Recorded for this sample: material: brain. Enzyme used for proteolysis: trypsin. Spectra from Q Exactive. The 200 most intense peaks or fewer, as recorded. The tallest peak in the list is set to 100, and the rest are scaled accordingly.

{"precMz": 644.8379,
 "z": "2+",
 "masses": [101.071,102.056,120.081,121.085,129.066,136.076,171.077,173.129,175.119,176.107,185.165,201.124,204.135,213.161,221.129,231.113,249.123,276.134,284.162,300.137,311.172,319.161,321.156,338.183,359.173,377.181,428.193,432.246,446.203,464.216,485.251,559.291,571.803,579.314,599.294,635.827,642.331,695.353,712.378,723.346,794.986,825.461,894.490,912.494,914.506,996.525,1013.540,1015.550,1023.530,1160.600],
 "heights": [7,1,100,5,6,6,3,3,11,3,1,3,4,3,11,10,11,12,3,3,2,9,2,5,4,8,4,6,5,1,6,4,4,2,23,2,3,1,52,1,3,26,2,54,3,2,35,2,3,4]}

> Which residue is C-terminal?
Arginine (R).

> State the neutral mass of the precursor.
Multiplying (m/z − 1.00728) by 2 gives a neutral mass of 1287.661 Da.

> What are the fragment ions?
175.119 y1 +R, 338.183 y2 +Y, 485.251 y3 +F, 599.294 y4 +N, 712.378 y5 +L, 825.461 y6 +I, 912.494 y7 +S, 1013.540 y8 +T, 1160.600 y9 +F, 129.066 b2 +GA, 276.134 b3 +F, 377.181 b4 +T, 464.216 b5 +S, 321.156 y2-NH3, 695.353 y5-NH3, 894.490 y7-H2O, 571.803 y9-H2O++, 359.173 b4-H2O, 446.203 b5-H2O, 559.291 b6-H2O, 101.071 a2, 635.827 precursor-H2O++, 173.129 internal SI-CO, 201.124 internal SI, 221.129 internal FT-CO, 231.113 internal FT-H2O, 249.123 internal FT, 120.081 immonium F, 136.076 immonium Y, 121.085 immonium F M+1

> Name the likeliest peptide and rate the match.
{"GAFTSILNFYR": 0.99}

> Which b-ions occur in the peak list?
b2, b3, b4 and b5.